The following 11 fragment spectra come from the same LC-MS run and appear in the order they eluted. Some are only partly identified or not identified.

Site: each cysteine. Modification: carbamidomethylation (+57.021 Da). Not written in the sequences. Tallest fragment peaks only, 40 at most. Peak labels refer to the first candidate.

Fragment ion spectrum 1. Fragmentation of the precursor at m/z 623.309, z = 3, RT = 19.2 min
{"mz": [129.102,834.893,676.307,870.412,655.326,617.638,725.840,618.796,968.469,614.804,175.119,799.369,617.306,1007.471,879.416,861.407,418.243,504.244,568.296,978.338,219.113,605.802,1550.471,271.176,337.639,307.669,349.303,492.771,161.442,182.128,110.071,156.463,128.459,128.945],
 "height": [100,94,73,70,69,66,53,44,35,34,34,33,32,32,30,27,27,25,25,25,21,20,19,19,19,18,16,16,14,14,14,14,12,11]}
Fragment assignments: nothing assigned
Candidates: not identified
Observed mass: 1866.905 Da

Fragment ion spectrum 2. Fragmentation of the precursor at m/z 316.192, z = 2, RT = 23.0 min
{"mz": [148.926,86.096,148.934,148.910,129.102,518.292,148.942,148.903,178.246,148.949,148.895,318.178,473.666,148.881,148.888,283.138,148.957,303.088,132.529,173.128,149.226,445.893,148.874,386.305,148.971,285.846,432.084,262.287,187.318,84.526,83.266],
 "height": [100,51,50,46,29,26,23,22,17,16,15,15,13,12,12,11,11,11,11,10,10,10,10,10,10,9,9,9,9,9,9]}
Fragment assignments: nothing assigned
Candidates: no reliable match
Observed mass: 630.369 Da

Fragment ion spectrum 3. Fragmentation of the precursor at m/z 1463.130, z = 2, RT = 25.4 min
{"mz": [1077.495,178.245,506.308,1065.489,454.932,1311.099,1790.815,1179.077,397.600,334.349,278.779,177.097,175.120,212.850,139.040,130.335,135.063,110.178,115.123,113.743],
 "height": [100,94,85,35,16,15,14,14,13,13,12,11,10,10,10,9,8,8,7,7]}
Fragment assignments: nothing assigned
Candidates: no reliable match
Observed mass: 2924.245 Da

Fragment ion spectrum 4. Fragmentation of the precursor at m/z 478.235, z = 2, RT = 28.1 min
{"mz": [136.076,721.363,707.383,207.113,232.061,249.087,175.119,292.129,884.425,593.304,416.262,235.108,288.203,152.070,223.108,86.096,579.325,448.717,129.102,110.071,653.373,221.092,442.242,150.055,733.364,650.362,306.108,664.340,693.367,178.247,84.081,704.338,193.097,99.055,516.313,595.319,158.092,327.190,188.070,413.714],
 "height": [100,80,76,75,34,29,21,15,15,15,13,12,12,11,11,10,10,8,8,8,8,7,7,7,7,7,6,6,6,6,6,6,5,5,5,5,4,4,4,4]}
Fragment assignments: nothing assigned
Candidates: unidentified
Observed mass: 954.455 Da

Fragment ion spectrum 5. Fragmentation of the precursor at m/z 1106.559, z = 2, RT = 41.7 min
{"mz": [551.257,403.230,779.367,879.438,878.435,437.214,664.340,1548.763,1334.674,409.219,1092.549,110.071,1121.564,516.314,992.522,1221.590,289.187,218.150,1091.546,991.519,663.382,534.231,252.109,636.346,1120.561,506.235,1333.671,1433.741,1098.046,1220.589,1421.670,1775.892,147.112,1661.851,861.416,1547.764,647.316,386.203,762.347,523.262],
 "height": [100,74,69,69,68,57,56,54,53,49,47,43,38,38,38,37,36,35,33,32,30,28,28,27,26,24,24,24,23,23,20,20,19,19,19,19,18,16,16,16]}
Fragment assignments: 147.11: y1+ +K, 218.15: y2+ +A, 289.19: y3+ +A, 403.23: y4+ +N, 516.31: y5+ +I, 663.38: y6+ +F, 1091.55: y10+, 1220.59: y11+ +E, 1333.67: y12+ +L, 1547.76: y14+ +DV, 437.21: b4+, 551.26: b5+ +N, 664.34: b6+ +I, 779.37: b7+ +D, 878.44: b8+ +V, 991.52: b9+ +L, 1120.56: b10+ +E, 386.20: y4-NH3+, 879.44: y16-NH3++, 534.23: b5-NH3+, 647.32: b6-NH3+, 762.35: b7-NH3+, 861.42: b8-NH3+, 409.22: a4+, 523.26: a5+, 636.35: a6+, 252.11: internal-HN, 110.07: imm H, 992.52: b9+ isotope, 1092.55: y10+ isotope, 1121.56: b10+ isotope, 1221.59: y11+ isotope, 1334.67: y12+ isotope, 1548.76: y14+ isotope
Candidates:
  LGEHNIDVLEGNEQFINAAK as its M+1 isotope, probability 90%
Observed mass: 2211.103 Da (M+1 peak)

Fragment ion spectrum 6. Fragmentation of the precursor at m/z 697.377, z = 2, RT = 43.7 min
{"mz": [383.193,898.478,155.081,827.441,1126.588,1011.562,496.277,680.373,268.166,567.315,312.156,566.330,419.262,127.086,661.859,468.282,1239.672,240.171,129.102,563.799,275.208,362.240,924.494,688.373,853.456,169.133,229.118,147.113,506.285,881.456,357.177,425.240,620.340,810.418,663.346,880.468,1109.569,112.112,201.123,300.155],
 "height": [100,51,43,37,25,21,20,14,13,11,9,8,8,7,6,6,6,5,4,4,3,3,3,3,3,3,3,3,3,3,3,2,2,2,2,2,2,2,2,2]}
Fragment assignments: 147.11: y1+ +K, 853.46: y6+, 924.49: y7+ +A, 688.37: b6+, 129.10: y1-H2O+, 827.44: b7-NH3+
Candidates:
  IGWLAFRSCRK, probability 55%
Observed mass: 1392.739 Da

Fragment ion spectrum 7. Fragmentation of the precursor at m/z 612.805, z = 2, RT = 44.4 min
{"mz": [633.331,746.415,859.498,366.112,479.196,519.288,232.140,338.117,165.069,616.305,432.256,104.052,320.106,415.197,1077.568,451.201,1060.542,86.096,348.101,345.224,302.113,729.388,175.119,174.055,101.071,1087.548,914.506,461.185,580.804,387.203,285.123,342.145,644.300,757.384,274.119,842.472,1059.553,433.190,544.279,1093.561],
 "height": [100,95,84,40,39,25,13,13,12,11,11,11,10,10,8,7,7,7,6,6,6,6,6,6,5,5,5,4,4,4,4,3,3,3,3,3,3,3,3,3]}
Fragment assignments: nothing assigned
Candidates: unknown
Observed mass: 1223.595 Da

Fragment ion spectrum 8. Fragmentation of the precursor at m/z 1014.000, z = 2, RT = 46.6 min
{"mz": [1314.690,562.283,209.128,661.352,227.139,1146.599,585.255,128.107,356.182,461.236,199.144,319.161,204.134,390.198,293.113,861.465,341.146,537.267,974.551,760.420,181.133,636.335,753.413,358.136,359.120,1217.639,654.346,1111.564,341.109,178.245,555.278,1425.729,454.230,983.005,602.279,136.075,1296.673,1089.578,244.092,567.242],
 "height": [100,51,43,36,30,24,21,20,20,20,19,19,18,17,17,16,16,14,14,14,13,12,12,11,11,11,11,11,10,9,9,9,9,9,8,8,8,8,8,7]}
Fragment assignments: nothing assigned
Candidates: no reliable match
Observed mass: 2025.985 Da

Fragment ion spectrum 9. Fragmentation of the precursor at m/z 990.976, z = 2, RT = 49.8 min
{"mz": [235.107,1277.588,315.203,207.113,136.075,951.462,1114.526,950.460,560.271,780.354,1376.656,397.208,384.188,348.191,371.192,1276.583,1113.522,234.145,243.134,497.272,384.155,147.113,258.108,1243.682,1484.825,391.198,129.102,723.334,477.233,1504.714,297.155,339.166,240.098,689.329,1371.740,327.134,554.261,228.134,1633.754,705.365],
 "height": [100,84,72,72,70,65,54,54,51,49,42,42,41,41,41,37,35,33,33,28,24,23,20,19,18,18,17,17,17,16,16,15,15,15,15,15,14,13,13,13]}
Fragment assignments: 147.11: y1+ +K, 234.15: y2+ +S, 348.19: b3+ +YIA, 1633.75: b13+, 129.10: y1-H2O+, 136.08: imm Y
Candidates:
  YIAQYPLETMFEFNSK, probability 35%
Observed mass: 1979.937 Da

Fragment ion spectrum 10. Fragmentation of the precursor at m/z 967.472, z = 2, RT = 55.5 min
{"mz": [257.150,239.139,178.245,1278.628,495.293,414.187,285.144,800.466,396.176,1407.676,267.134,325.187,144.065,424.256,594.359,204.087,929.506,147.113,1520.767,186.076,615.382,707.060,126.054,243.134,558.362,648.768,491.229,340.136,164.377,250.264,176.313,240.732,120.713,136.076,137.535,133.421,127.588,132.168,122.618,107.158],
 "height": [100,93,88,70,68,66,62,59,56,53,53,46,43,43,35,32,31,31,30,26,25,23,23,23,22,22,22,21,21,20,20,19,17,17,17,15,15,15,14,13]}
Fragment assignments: nothing assigned
Candidates: unidentified
Observed mass: 1932.929 Da

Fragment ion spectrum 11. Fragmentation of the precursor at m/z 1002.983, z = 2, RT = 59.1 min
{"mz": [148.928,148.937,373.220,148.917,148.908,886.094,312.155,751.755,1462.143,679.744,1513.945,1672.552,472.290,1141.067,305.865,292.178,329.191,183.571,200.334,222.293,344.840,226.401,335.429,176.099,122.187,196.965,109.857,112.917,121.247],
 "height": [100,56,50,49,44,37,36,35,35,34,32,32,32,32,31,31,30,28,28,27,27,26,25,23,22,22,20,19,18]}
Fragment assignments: nothing assigned
Candidates: not identified
Observed mass: 2003.951 Da

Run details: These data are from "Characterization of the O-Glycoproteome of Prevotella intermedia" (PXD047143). Sample source (organism): Prevotella intermedia ATCC 25611 = DSM 20706. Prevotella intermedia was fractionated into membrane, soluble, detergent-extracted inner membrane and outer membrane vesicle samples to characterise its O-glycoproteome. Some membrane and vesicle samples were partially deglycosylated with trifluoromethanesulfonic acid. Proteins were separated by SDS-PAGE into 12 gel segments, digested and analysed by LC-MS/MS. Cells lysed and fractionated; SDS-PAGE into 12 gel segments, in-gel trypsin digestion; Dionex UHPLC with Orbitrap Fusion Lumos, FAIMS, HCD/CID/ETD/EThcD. Sample conditions: strain: ATCC 25611. The protein sample was treated with trypsin for digestion. Spectra were acquired on Orbitrap Fusion Lumos.